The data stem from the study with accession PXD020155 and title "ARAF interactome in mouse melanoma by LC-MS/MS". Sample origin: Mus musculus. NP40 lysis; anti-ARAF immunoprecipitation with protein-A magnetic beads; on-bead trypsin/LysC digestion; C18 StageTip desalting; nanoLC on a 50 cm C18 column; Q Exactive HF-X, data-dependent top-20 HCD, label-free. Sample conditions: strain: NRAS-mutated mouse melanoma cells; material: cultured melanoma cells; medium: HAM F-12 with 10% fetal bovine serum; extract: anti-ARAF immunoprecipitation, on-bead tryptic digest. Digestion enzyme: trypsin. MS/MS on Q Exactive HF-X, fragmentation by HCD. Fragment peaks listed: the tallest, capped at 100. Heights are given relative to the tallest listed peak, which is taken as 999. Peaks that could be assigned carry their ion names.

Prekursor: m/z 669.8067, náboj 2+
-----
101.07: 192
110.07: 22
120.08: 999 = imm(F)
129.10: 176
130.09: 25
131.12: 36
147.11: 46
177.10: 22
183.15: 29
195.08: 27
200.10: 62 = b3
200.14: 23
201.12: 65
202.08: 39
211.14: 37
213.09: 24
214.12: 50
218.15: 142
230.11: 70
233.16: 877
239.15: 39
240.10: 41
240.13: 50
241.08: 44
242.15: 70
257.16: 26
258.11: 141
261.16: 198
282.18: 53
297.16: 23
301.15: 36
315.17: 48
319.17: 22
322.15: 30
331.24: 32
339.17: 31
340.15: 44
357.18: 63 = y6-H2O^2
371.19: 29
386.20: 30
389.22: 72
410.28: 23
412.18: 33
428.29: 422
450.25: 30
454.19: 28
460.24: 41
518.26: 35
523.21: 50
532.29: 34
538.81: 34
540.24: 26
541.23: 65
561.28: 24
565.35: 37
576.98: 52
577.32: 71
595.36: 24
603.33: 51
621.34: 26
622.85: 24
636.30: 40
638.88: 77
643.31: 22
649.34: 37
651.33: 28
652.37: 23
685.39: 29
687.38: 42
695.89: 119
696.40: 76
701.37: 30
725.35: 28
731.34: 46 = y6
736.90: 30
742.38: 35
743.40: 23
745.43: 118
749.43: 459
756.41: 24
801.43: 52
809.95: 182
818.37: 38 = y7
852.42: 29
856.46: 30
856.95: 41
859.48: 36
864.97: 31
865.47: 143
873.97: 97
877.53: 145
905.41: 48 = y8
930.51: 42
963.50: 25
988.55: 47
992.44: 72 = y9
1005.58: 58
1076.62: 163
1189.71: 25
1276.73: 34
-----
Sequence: AAGFSSSPSWEGR
Est. probability: 90%
Next best: n/a
Chemical formula: C58H83N17O20; Calculated mass: 1337.6000 Da; Precursor mass error: -0.9 ppm; Cleavages seen: 5 of 12; Source protein: ATP-dependent RNA helicase DHX29 (Dhx29, Q6PGC1); Protein positions: 1186-1198; Species: Mus musculus; Precursor neutral mass: 1337.599 Da
Another precursor seems to contribute: FLQEVNSLAQKPSHPLAK (3+), giving y1 = 147.11; y2 = 218.15; b2 = 261.16; y3 = 331.24; b3 = 389.22; y4 = 428.29; b4 = 518.26; y5 = 565.35; y7 = 749.43; y8 = 877.53; y9 = 1005.58; y10 = 1076.62; y11 = 1189.71; y12 = 1276.73